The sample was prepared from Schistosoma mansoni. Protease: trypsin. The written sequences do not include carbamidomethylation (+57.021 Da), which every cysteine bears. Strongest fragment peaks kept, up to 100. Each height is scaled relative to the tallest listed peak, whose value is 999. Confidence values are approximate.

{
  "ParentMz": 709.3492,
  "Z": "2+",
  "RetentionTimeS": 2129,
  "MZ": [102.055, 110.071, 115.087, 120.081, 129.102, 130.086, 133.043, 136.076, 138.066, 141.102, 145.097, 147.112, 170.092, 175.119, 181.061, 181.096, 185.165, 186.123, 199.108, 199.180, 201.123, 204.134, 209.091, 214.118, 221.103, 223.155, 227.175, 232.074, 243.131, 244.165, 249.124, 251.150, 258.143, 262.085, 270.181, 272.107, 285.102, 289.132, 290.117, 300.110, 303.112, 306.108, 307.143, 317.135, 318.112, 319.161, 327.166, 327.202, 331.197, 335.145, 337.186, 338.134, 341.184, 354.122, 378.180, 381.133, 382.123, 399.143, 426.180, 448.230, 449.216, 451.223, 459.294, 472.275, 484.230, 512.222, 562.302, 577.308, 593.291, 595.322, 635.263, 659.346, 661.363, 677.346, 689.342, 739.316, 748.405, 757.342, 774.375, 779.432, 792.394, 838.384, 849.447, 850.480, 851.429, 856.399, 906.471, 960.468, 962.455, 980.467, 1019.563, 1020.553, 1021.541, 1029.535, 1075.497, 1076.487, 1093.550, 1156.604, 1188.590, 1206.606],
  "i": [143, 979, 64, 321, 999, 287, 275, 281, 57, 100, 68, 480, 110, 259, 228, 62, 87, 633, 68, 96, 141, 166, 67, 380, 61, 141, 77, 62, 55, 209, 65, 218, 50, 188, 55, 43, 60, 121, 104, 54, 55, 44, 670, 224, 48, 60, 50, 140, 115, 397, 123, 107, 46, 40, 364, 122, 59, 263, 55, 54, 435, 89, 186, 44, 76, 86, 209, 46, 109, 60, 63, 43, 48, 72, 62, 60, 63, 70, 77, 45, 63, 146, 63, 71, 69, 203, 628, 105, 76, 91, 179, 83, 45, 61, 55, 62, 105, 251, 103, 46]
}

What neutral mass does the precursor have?
It comes to 1416.684 Da, via (m/z − 1.00728) × 2.

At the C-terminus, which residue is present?
Residue: lysine (K).

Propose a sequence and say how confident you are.
NM[+15.9949]HLGTSVIAACK
Posterior probability: 99%

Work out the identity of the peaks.
- Imm-H, 110.071
- y1-H2O+, 129.102
- y1-NH3+, 130.086
- Imm-C(cam), 133.043
- y1+, 147.112
- b2+, 262.085
- y2-H2O+, 289.132
- y2-NH3+, 290.117
- int AAC, 303.112
- y2+, 307.143
- b3-CH4SO+, 335.145
- y3+, 378.180
- b3-H2O+, 381.133
- b3-NH3+, 382.123
- b3+, 399.143
- b4-CH4SO+, 448.230
- y4+, 449.216
- a4+, 484.230
- b4+, 512.222
- y5+, 562.302
- y6+, 661.363
- precursor-CH4SO++, 677.346
- b7-H2O+, 739.316
- y7+, 748.405
- b8-CH4SO+, 792.394
- b8-H2O+, 838.384
- y8+, 849.447
- b8+, 856.399
- y9+, 906.471
- y10+, 1019.563
- b11-H2O+, 1093.550
- y11+, 1156.604

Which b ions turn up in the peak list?
b2, b3, b4 and b8.

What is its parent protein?
Uncharacterized protein (O17462), residues 132 to 144 (shared; other genes: 1).

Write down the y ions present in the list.
y1, y2, y3, y4, y5, y6, y7, y8, y9, y10 and y11.